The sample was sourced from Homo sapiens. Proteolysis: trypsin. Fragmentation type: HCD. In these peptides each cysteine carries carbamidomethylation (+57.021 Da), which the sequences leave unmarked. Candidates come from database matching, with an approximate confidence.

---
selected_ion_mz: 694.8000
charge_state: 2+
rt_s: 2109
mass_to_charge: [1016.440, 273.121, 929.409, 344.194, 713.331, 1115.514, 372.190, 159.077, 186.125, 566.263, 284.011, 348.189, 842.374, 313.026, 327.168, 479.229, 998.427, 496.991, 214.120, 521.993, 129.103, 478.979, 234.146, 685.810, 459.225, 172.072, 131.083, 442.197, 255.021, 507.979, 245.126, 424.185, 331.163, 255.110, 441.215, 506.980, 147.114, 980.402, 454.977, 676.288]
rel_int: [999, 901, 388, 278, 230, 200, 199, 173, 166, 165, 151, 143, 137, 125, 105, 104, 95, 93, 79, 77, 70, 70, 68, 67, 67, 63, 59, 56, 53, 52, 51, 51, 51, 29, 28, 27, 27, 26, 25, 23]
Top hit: TGNVSSEFSMNSK picked at isotope +1 (prob. 0.90)
Molecular formula: C56H90N16O23S
Theoretical neutral mass: 1386.6085 Da
Matched intensity: 84%
Protein match: Myosin light chain kinase 2, skeletal/cardiac muscle (MYLK2, Q9H1R3)
Protein positions: 276-288
Taxon: Homo sapiens
Precursor neutral mass: 1387.585 Da (M+1 peak)
Marked peaks: 147.114 is y1+, 234.146 is y2+, 348.189 is y3+, 479.229 is y4+, 566.263 is y5+, 713.331 is y6+, 842.374 is y7+, 929.409 is y8+, 1016.440 is y9+, 1115.514 is y10+, 159.077 is b2+, 273.121 is b3+, 372.190 is b4+, 459.225 is b5+, 129.103 is y1-H2O+, 331.163 is y3-NH3+, 998.427 is y9-H2O+, 255.110 is b3-H2O+, 441.215 is b5-H2O+, 442.197 is b5-NH3+, 131.083 is a2+, 245.126 is a3+, 344.194 is a4+, 172.072 is int GN, 186.125 is int NV-CO, 214.120 is int NV